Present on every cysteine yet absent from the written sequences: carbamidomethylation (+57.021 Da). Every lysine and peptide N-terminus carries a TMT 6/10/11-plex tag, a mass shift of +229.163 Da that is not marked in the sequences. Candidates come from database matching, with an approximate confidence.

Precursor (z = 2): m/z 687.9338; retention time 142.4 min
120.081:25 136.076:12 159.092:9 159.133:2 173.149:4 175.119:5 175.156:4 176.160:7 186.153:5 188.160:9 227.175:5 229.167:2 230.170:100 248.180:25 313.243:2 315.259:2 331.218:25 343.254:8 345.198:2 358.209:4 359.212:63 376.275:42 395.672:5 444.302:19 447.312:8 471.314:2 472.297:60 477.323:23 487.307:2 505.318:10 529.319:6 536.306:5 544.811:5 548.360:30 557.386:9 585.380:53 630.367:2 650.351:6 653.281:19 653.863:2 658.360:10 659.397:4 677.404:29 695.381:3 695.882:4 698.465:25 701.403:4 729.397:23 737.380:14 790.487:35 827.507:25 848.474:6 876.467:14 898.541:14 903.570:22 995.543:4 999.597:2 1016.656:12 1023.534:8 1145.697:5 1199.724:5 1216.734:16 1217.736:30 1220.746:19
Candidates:
#1 EIIIEATK 0.99
Elemental formula: C57[13C]8H113N11[15N]2O18
Monoisotopic mass: 1373.8536 Da
Bond coverage: 7 of 7
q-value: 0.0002
Protein: Exocyst complex component 8 (EXOC8, Q8IYI6)
Protein positions: 560-567
Organism: Homo sapiens
Peak identities: 230.170 is whole tag, 359.212 is b1, 472.297 is b2, 585.380 is b3, 376.275 is y1, 790.487 is y5, 548.360 is y3, 677.404 is y4, 698.465 is b4, 827.507 is b5, 331.218 is a1, 477.323 is y2, 903.570 is y6, 444.302 is a2, 898.541 is b6, 1016.656 is y7, 557.386 is a3, 227.175 is int. II, 659.397 is y4-H2O, 999.597 is b7

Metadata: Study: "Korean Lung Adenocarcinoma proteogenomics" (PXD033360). The origin of the sample is Homo sapiens. Sample details: material: lung tissue; clinical group: never-smoker lung adenocarcinoma without EGFR or ALK alteration; extract: tryptic peptides, high-pH reversed-phase fraction, global proteome; fraction: 17. The sample was digested using trypsin. Setup: Q Exactive, HCD.